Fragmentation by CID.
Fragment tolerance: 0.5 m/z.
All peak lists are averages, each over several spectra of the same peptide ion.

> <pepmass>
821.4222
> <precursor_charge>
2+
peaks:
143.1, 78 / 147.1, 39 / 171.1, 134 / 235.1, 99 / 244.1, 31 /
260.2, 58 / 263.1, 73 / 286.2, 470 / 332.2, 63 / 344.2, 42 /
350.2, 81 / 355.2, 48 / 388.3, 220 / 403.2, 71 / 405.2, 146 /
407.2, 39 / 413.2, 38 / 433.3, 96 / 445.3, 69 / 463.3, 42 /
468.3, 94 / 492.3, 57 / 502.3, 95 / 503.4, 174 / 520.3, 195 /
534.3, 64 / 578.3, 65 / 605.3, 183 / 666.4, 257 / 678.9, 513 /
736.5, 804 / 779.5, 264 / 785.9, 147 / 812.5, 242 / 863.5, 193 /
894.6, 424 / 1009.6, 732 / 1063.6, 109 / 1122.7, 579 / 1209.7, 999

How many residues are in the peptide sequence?
Peptide length = 14 residues.

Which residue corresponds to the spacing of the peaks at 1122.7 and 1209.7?
Observed difference: 87.0. Matching residue: serine (S). Residue mass: 87.0.

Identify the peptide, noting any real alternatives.
1. AVDFSLDDIYDKIK (almost certain, 99%)

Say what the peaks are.
- 143.1: a2
- 147.1: y1
- 171.1: b2
- 260.2: y2
- 286.2: b3
- 388.3: y3
- 405.2: a4
- 433.3: b4
- 492.3: a5
- 502.3: b5-H2O
- 503.4: y4
- 520.3: b5
- 605.3: y10++ or a6
- 666.4: y5
- 678.9: y11++
- 736.5: y12++
- 779.5: y6
- 785.9: y13++
- 812.5: p-H2O++
- 863.5: b8
- 894.6: y7
- 1009.6: y8
- 1122.7: y9
- 1209.7: y10